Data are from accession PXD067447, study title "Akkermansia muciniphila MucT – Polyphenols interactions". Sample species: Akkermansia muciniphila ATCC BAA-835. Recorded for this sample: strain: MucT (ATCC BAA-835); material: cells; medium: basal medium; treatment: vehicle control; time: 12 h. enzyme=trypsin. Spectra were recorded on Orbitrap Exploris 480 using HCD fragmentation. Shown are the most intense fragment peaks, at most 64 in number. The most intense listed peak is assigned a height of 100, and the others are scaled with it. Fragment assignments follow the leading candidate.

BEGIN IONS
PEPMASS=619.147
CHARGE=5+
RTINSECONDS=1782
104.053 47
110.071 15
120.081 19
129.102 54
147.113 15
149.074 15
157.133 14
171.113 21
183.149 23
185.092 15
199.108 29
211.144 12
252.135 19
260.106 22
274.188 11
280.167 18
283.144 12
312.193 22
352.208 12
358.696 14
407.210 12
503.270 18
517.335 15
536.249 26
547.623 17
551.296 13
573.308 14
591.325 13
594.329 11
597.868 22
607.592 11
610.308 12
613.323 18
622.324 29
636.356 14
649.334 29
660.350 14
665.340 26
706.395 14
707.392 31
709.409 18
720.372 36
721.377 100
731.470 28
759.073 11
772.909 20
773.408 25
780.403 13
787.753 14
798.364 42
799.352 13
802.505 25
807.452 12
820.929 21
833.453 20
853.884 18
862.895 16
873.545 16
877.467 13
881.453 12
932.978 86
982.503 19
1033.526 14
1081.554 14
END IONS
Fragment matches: no assignments
Putative peptide: unknown
Measured neutral mass: 3090.699 Da